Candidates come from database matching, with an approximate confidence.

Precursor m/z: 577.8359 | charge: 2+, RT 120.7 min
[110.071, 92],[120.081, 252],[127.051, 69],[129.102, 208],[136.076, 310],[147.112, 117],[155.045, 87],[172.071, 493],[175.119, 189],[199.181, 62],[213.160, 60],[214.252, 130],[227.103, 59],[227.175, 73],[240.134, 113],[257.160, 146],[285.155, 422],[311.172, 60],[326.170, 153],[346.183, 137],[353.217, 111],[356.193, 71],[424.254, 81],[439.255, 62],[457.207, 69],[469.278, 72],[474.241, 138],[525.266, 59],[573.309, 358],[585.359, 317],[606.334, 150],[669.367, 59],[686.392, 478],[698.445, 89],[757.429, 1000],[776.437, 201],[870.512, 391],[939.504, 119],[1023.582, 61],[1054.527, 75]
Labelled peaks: 175.119 (y_1), 346.183 (y_3), 474.241 (y_4), 573.309 (y_5), 686.392 (y_6), 757.429 (y_7), 870.512 (y_8), 172.071 (b_2), 285.155 (b_3), 469.278 (b_5), 669.367 (y_6-NH3), 155.045 (b_2-NH3), 257.160 (a_3), 199.181 (LL-CO internal), 213.160 (IV internal), 227.175 (LL internal)
Best candidate: GNLLAIVQGNR
Conf.: 0.99
Other contenders: none found
Modifications: none; Mass error: +0.4 ppm; Intensity explained: 58%; Backbone bonds with an ion: 8 of 10

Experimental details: Experimental condition: organism: microbial mat metagenome (Epsilon- and Gammaproteobacteria); material: filamentous microbial biofilm; setting: shallow-water marine gas vent, about 3 m depth; extract: total protein, Laemmli buffer and urea, in-gel trypsin digest; method: label-free nanoLC-MS/MS, C18, Q Exactive HF, data-dependent acquisition. The digestion used trypsin.